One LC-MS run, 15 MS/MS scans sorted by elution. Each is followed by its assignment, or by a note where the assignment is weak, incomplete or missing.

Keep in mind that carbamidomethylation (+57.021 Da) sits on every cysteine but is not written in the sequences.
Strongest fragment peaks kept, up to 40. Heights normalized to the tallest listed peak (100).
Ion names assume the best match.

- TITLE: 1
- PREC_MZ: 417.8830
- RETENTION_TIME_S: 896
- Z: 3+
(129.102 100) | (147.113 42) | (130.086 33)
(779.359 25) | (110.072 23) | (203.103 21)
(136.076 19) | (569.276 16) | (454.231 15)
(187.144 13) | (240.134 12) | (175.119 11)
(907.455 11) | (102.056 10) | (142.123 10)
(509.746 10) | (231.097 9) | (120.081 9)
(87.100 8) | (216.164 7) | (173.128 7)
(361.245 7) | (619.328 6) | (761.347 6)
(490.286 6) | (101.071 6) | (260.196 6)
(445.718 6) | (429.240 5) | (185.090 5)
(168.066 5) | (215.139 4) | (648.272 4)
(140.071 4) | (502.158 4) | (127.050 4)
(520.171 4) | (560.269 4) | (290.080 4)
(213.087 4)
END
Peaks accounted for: y1 +K 147.11, y2 +I 260.20, y3 +T 361.25, y4 +E 490.29, y5 +E 619.33, y6 +C 779.36, y7 +K 907.46, y7++ 454.23, y9++ +TE 569.28, b2 +IT 215.14, b6 761.35, y1-H2O 129.10, y1-NH3 130.09, y7-NH3++ 445.72, y8-H2O++ 509.75, y9-H2O++ 560.27, a2 187.14, internal TE-CO 203.10, internal TE-H2O 213.09, internal TE 231.10, internal CE 290.08, internal CEET 520.17, Imm-E 102.06
Best hit: ITEKCEETIK selected as M+1 (99%)
Bonds covered: 9 of 9; Species: Echinococcus multilocularis

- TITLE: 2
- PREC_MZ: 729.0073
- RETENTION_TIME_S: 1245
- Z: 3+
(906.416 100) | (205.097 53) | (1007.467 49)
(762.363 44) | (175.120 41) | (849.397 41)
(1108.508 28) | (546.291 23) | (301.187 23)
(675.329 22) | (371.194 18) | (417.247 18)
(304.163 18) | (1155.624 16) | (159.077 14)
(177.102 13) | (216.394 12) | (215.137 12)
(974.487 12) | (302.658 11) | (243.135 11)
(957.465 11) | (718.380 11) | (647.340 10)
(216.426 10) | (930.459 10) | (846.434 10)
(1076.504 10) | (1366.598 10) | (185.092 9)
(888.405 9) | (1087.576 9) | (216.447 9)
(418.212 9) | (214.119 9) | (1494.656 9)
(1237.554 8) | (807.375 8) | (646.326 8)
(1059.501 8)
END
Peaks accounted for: y1 +R 175.12, y3 +LE 417.25, y4 +E 546.29, y5 +E 675.33, y6 +S 762.36, y7 +S 849.40, y8 +G 906.42, y9 +T 1007.47, y10 +T 1108.51, y11 +E 1237.55, y12 +E 1366.60, y13 +Q 1494.66, b2 +FG 205.10, b3 +V 304.16, b4 +N 418.21, b10 1076.50, y8-H2O 888.41, a2 177.10, internal TG 159.08, internal VN 214.12, internal EL-CO 215.14, internal EL 243.14
Best hit: FGVNGSKQEETTGSSEELER selected as M+1 (99%)
Bonds covered: 15 of 19; Species: Echinococcus multilocularis

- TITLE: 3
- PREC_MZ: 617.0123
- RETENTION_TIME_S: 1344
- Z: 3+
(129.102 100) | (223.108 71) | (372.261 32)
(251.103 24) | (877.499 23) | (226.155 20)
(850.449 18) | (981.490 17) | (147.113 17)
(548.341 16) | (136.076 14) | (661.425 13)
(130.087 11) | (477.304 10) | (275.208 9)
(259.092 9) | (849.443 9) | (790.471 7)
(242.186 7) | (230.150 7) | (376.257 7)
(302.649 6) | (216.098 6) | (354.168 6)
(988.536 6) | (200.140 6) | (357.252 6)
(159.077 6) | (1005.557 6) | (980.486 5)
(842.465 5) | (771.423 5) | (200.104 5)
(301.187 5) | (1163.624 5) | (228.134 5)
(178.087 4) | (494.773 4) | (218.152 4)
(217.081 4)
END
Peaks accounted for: y1 +K 147.11, y2 +K 275.21, y3 +T 376.26, y4 +T 477.30, y5 +A 548.34, y6 +L 661.43, y7 +E 790.47, y8 +S 877.50, y9 +Q 1005.56, y11 +SA 1163.62, b2 +LK 242.19, b7 771.42, b8 +A 842.47, y1-H2O 129.10, y1-NH3 130.09, y4-H2O++ 230.15, y9-NH3 988.54, y9-NH3++ 494.77
Best hit: LKEELASAQSELATTKK selected as M+2 (99%)
Bonds covered: 12 of 16; Species: Echinococcus multilocularis

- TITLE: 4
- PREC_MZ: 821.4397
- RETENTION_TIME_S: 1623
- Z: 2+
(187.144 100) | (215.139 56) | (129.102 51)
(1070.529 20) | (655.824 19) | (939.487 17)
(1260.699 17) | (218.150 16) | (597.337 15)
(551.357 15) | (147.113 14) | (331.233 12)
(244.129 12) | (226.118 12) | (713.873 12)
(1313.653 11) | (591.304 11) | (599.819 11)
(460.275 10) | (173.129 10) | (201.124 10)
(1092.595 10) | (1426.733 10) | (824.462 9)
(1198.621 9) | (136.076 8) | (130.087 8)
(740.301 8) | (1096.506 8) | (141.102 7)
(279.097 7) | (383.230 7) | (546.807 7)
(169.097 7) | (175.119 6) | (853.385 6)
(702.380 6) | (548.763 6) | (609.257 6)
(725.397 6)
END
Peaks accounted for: y1 +K 147.11, y2 +A 218.15, y3 +I 331.23, y4 +E 460.28, y5 +H 597.34, y6 +Q 725.40, y7 +V 824.46, y8 +D 939.49, y9 +M 1070.53, y10 +K 1198.62, y10++ 599.82, y11 +D 1313.65, y12 +L 1426.73, y12++ 713.87, b2 +TI 215.14, b6 702.38, b10++ 591.30, b11++ +E 655.82, y1-H2O 129.10, y1-NH3 130.09, y2-NH3 201.12, a2 187.14, internal DK 244.13
Best hit: TILDKMDVQHEIAK selected as M+1 (99%)
Bonds covered: 12 of 13; Species: Echinococcus multilocularis

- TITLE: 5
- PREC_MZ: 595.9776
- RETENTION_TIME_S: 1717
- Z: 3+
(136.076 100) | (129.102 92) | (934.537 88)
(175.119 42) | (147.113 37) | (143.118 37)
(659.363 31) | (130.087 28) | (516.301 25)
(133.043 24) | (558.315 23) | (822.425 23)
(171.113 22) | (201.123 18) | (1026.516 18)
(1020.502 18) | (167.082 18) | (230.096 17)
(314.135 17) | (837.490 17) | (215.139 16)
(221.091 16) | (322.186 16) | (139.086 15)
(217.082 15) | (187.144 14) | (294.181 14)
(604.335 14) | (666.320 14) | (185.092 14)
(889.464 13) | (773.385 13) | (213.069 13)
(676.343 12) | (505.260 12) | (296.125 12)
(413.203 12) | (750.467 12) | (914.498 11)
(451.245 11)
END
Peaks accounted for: y1 +K 147.11, y2 +F 294.18, y7 914.50, y1-H2O 129.10, y1-NH3 130.09, y8-NH3 1026.52, internal PSE-H2O 296.13, internal PSE 314.14, internal PSEV 413.20, Imm-Y 136.08
Best hit: KPSEVAEESYKELFK selected as M+2 (60%)

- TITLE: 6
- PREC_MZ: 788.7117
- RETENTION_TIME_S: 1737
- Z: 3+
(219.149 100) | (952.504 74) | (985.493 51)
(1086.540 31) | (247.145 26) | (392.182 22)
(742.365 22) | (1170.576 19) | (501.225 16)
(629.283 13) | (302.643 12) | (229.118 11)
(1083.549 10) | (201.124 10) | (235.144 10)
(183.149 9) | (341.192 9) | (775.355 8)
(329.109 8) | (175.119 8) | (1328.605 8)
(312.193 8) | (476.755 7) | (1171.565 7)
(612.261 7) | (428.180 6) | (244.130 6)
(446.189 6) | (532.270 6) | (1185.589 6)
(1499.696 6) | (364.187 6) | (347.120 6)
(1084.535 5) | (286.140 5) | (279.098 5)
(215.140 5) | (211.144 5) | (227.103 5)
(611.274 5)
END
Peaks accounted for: y3 +HGK 341.19, y4 +C 501.23, y5 +Q 629.28, y6 +L 742.37, y8 +PI 952.50, y8++ 476.76, y9 +M 1083.55, y10 +S 1170.58, y13 +SNQ 1499.70, b2 +FV 247.15, y5-NH3 612.26, a2 219.15, internal PI-CO 183.15, internal PI 211.14, internal SGV 244.13, internal SDSG 347.12
Best hit: FVSDSGVATSNQSMPILQCHGK selected as M+1 (90%)
Bonds covered: 9 of 21; Species: Echinococcus multilocularis

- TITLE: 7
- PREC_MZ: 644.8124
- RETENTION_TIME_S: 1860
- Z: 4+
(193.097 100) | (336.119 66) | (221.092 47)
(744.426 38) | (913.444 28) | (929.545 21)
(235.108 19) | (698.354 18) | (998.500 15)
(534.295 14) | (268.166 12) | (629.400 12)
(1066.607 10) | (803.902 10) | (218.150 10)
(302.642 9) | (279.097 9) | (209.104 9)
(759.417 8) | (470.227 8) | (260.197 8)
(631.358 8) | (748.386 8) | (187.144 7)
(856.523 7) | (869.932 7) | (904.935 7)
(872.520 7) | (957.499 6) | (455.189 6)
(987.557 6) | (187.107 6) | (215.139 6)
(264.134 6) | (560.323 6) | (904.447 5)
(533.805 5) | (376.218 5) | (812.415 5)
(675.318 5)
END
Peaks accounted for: y2 +AK 218.15, y4 +SA 376.22, y6 +GT 534.30, y8 +PL 744.43, y9 +K 872.52, y10 +G 929.55, y11 +H 1066.61, y11++ 533.81, y14++ +ENW 748.39, y15++ +Q 812.42, y16++ +D 869.93, y17++ +S 913.44, y19++ +GI 998.50, y20+++ +P 698.35, b2 +GY 221.09, b3 +D 336.12, y15-NH3++ 803.90, y17-H2O++ 904.45, y17-NH3++ 904.94, a2 193.10, internal PGI 268.17, internal YD 279.10, internal PGISD 470.23
Best hit: GYDFPGISDQENWHGKPLGTSAAK selected as M+1 (99%)
Bonds covered: 15 of 23

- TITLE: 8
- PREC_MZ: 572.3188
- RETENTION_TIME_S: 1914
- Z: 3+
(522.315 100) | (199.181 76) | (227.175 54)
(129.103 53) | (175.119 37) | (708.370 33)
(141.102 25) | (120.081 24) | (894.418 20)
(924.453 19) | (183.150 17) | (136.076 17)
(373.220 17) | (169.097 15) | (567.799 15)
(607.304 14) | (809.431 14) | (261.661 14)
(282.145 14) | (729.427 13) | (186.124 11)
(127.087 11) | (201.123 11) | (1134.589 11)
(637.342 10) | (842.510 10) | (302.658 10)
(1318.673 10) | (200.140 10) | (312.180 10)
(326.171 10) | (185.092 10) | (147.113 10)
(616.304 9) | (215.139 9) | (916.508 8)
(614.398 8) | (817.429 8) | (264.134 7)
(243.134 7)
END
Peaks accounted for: y1 +R 175.12, y2 +H 312.18, y4 +PI 522.32, y4++ 261.66, y5 +D 637.34, y7 +TA 809.43, y8 +D 924.45, y10 +PI 1134.59, y10++ 567.80, y12 +PS 1318.67, b2 +LL 227.18, a2 199.18, internal AP-CO 141.10, internal AP 169.10, internal PS 185.09, internal PPS-H2O 264.13, internal PPS 282.15, internal PID 326.17, internal PPSPID 607.30
Best hit: LLAPPSPIDTADPIHR selected as M+2 (99%)
Bonds covered: 9 of 15; Species: Echinococcus multilocularis

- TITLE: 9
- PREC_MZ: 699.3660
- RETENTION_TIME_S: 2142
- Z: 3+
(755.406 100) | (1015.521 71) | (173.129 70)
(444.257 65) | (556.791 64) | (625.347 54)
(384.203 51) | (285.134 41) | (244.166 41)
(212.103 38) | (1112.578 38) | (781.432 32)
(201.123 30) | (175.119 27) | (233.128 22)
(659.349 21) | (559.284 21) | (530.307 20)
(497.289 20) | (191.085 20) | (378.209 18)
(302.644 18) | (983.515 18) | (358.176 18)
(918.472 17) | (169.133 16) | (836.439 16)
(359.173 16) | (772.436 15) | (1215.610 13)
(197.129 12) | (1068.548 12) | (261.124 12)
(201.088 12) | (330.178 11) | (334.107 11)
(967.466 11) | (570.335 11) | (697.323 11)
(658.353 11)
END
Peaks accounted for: y1 +R 175.12, y4 +TPA 444.26, y5 +D 559.28, y6 +V 658.35, y7 +P 755.41, y7++ 378.21, y8 +Y 918.47, y9 +P 1015.52, y10 +P 1112.58, y10++ 556.79, b2 +FH 285.13, b3 +V 384.20, b4 +L 497.29, b5 +Q 625.35, b7 +PN 836.44, b8 +F 983.52, internal PV-CO 169.13, internal PV 197.13, internal PN 212.10, internal PY-CO 233.13, internal PY 261.12, internal PPY 358.18, internal PNF 359.17
Best hit: FHVLQPNFPPYPVDTPAR selected as M+1 (99%)
Bonds covered: 13 of 17; Species: Echinococcus multilocularis

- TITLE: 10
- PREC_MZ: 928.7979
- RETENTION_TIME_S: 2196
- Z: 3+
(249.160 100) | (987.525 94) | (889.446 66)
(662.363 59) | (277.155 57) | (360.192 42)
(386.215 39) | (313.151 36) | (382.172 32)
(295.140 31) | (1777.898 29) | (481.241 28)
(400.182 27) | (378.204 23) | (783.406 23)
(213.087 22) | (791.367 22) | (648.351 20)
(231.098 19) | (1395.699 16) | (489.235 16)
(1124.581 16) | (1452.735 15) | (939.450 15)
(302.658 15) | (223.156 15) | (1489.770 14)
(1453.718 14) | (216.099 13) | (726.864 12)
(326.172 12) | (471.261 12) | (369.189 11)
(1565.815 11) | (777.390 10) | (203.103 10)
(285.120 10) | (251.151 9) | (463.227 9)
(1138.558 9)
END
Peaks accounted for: y3 +PNR 386.22, y5 +YL 662.36, y6 +D 777.39, y8 +PL 987.53, y9 +H 1124.58, y12 +PSS 1395.70, y13 +G 1452.74, y13++ 726.86, y14 +L 1565.82, y14++ 783.41, y16 +PD 1777.90, y16++ 889.45, y21++ 1138.56, b2 +YL 277.16, b3 +T 378.20, y3-NH3 369.19, b3-H2O 360.19, b4-H2O 489.24, a2 249.16, internal TE-CO 203.10, internal PD 213.09, internal SQ 216.10, internal TE 231.10, internal PSQ-H2O 295.14, internal PSQ 313.15, internal PDL 326.17, internal PSQS 400.18, internal HPLD 463.23
Best hit: YLTEPSQSVPDLGPSSHPLDYLPNR selected as M+2 (99%)
Bonds covered: 12 of 24; Species: Echinococcus multilocularis

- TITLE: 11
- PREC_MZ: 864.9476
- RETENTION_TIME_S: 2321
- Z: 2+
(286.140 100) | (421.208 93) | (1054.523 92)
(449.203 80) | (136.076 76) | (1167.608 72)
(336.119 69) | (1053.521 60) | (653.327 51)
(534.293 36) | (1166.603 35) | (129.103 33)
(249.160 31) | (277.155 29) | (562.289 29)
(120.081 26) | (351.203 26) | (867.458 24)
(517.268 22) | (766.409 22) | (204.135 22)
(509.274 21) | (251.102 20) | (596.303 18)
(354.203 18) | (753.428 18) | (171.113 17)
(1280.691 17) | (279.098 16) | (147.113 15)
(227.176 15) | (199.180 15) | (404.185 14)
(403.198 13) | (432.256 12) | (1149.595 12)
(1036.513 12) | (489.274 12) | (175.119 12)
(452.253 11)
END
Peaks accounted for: y1 +K 147.11, y2 +G 204.14, y3 +F 351.20, y4 +T 452.25, y5 +G 509.27, y6 +S 596.30, y7 +G 653.33, y8 +L 766.41, y9 +T 867.46, y11 +GE 1053.52, y12 +I 1166.60, b2 +IG 171.11, b3 +D 286.14, b4 +Y 449.20, b5 +I 562.29, y1-H2O 129.10, a4 421.21, a5 534.29, internal II-CO 199.18, internal II 227.18, internal YI-CO 249.16, internal DY-CO 251.10, internal YI 277.16, internal DY 279.10, internal GDY 336.12, Imm-F 120.08, Imm-Y 136.08, y11 M+1 1054.52, y12 M+1 1167.61
Best hit: IGDYIIGETLGSGTFGK selected as M+1 (99%)
Bonds covered: 14 of 16

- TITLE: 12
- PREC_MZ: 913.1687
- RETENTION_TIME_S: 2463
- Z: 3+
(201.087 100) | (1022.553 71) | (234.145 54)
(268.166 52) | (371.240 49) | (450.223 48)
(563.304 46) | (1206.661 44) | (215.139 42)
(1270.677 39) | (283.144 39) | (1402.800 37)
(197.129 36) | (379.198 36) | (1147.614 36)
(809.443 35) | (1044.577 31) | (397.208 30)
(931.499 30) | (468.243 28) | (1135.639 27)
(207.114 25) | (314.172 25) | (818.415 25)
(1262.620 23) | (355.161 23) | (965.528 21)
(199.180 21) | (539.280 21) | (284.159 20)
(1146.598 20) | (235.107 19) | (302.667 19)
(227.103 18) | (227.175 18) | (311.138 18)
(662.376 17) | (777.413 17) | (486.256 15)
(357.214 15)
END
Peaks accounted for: y2 +SK 234.15, y4 +TD 450.22, y5 +L 563.30, y6 +V 662.38, y7 +F 809.44, y9 +GV 965.53, y10 +G 1022.55, y11 +L 1135.64, y14 +PVA 1402.80, b2 +EA 201.09, b3 +L 314.17, b5 +TA 486.26, b4-H2O 397.21, b5-H2O 468.24, b6-H2O 539.28, internal PV 197.13, internal AY-CO 207.11, internal LT 215.14, internal AY 235.11, internal PVA 268.17, internal KLD 357.21
Best hit: EALTAAYEKLDKPVALGGVFVLTDSK selected as M+2 (99%)
Bonds covered: 12 of 25; Species: Echinococcus multilocularis

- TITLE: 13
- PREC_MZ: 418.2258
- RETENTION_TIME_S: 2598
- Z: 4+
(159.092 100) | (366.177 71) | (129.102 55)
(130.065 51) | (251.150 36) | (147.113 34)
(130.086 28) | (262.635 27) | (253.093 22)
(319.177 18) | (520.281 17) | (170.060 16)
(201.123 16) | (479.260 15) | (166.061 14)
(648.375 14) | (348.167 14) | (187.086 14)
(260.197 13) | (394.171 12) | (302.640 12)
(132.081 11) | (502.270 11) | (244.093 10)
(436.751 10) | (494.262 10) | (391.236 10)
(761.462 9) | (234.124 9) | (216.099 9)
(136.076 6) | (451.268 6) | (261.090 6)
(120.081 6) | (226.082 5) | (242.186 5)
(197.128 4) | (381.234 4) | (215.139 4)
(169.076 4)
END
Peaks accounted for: y1 +K 147.11, y2 +L 260.20, y3 +M 391.24, y4 +E 520.28, y5 +K 648.38, y6 +L 761.46, y6++ 381.23, b2 +IH 251.15, b3 +D 366.18, b4 +L 479.26, y1-H2O 129.10, y1-NH3 130.09, y2-H2O 242.19, y4-H2O 502.27, y7-H2O++ 436.75, y8-NH3++ 494.26, b3-H2O 348.17, a4 451.27, internal NE-CO 216.10, internal NE-H2O 226.08, internal NE 244.09, internal HD 253.09, internal EM 261.09, Imm-W 159.09
Best hit: IHDLWNELKEMLK selected as M+1 (99%)
Bonds covered: 9 of 12; Species: Echinococcus multilocularis

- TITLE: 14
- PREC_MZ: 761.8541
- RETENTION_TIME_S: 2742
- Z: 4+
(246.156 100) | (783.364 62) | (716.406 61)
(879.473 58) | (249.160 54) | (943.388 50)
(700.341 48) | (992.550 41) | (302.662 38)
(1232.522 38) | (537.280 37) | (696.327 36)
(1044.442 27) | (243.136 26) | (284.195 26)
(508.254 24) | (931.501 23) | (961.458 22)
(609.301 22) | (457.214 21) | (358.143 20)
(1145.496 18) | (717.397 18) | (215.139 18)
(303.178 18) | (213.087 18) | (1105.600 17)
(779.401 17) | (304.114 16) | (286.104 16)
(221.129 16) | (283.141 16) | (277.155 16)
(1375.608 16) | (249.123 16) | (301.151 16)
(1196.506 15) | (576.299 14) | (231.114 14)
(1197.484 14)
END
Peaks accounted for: y2 +AR 246.16, y4 +FD 508.25, y5 +T 609.30, y6 +S 696.33, y7 +S 783.36, y8 +C 943.39, y9 +T 1044.44, y10 +T 1145.50, y11 +S 1232.52, b3 +GIL 284.20, b5 +EY 576.30, internal STD-H2O 286.10, internal STD 304.11
Best hit: GILEYTEDQVVSTDFLSTTCSSTFDAR selected as M+2 (90%)
Bonds covered: 11 of 26; Species: Echinococcus multilocularis

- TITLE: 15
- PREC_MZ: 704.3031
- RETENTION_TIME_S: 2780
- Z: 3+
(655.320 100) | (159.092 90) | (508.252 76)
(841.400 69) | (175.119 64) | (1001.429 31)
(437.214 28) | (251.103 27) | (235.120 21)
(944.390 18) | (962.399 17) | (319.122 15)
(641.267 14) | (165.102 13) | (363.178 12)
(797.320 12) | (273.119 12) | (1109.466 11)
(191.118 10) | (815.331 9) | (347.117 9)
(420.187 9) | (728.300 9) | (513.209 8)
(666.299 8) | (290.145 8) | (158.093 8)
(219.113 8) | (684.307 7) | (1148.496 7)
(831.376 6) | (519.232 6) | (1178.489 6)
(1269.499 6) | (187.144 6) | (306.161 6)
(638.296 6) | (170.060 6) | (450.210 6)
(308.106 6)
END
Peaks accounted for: y1 +R 175.12, y2 +D 290.15, y3 +F 437.21, y3++ 219.11, y4 +A 508.25, y5 +F 655.32, y6 +W 841.40, y7 +C 1001.43, y8 +F 1148.50, b4 513.21, b5 +Q 641.27, b6 +S 728.30, b7 +S 815.33, b8 +F 962.40, b9 +F 1109.47, b10 +C 1269.50, y1-NH3 158.09, y2-NH3 273.12, y3-NH3 420.19, y5-NH3 638.30, b7-H2O 797.32, b8-H2O 944.39, a2 251.10, internal PH 235.12, internal FC 308.11, internal CW-CO 319.12, internal CW 347.12, internal PHQ 363.18, internal PHQS 450.21, internal PHQSSF 684.31, Imm-W 159.09
Best hit: DYPHQSSFFCWFAFDR selected as M+1 (99%)
Bonds covered: 12 of 15; Species: Echinococcus multilocularis

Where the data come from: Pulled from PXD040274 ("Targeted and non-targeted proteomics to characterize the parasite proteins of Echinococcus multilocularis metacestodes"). The sample originates from Echinococcus multilocularis. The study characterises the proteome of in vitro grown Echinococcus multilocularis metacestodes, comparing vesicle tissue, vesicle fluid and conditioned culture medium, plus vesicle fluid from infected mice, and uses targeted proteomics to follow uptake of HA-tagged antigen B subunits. Sample details: material: metacestode vesicle tissue; method: nanoLC C18, Q Exactive, data-dependent label-free. Proteolysis: trypsin. Fragmented using HCD.